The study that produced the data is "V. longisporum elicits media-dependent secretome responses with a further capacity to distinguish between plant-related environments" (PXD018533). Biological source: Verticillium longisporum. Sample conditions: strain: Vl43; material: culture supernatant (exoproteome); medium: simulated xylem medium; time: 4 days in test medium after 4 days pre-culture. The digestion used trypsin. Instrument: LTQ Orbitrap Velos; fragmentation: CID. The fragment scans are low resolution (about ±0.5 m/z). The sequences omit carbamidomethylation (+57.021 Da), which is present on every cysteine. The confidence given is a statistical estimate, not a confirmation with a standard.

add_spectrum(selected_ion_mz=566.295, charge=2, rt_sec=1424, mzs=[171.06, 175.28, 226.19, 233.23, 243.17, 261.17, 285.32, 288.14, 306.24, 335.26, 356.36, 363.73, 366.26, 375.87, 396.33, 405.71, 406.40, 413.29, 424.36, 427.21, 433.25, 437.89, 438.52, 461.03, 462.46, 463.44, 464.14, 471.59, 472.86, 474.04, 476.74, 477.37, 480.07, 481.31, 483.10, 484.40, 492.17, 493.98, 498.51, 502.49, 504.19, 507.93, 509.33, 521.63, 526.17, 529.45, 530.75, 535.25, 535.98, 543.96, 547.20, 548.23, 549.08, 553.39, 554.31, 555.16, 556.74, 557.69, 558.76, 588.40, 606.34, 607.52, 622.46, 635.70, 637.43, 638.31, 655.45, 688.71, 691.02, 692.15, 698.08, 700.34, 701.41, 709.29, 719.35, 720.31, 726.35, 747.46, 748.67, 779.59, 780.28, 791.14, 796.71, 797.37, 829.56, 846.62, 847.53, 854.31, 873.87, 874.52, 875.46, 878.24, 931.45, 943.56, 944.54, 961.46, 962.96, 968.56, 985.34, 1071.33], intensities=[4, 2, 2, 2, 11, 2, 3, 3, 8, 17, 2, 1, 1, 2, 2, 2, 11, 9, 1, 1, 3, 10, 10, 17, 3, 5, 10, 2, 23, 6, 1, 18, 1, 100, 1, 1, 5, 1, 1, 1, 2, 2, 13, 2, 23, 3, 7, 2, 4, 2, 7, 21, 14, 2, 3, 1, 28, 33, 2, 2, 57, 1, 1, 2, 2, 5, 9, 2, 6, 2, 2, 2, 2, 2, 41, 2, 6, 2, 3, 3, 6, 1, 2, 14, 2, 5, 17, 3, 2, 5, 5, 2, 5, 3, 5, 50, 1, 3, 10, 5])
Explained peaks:
b2	171.06
y2-NH3	261.17
b3	285.32
y3	335.26
b4-NH3	396.33
y4	406.40
b4	413.29
y5	477.37
y9++	481.31
b5-NH3	509.33
b5	526.17
precursor-H2O++	557.69
y6	606.34
y6 isotope	607.52
b6-H2O	637.43
b6-NH3	638.31
b6	655.45
y7	719.35
y7 isotope	720.31
b7	726.35
b8-H2O	779.59
b8	797.37
y8-H2O	829.56
y8	847.53
y9-H2O	943.56
y9-NH3	944.54
y9	961.46
b10-NH3	968.56
b10	985.34
Leading candidate: AVNQLEAAGMK
Est. probability: 99%
Modifications: none
Calculated monoisotopic mass: 1130.5754 Da
Bond coverage: 8 of 10
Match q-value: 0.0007
Termini: one end was not made by the enzyme